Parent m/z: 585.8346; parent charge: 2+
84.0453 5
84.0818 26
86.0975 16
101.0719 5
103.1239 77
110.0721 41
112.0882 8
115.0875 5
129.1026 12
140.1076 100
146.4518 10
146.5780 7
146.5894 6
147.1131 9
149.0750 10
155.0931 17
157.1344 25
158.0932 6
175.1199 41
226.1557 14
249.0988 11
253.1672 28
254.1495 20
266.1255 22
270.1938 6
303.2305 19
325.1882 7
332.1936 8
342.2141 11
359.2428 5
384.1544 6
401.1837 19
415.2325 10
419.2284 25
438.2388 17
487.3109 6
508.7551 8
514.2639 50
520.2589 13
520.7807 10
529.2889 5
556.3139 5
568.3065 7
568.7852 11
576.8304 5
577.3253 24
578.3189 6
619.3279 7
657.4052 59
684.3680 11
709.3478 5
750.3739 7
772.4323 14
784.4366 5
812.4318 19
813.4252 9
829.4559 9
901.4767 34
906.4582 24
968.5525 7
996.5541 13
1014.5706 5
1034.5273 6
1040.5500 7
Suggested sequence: LREDGIQK[Propionyl]R (prob. 0.90)
Monoisotopic mass: 1169.6517 Da; Matched intensity: 38%; Cleavages seen: 7 of 8; Observed mass: 1169.655 Da
Interpreted peaks:
mz,ion
175.12,y1
359.24,y2
657.41,y5
772.43,y6
901.48,y7
529.29,y8^2+
270.19,b2
514.26,b4
684.37,b6
812.43,b7
996.55,b8
158.09,y1-17
342.21,y2-17
1040.55,y8-17
520.78,y8-17^2+
253.17,b2-17
784.44,a7
968.55,a8
576.83,parent-18^2+
577.33,parent-17^2+
84.05,immonium E-18
86.10,immonium L/I
101.07,immonium Q
112.09,immonium R-17

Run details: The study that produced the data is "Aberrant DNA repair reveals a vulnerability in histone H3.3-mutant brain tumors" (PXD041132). The sample was sourced from Homo sapiens. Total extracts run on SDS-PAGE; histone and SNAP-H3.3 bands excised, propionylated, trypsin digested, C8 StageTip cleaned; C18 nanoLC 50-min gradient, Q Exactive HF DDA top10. Experimental condition: strain: U2OS; material: cells (histone gel bands from total extract). Enzyme: trypsin. Which instrument and fragmentation? Q Exactive HF and HCD.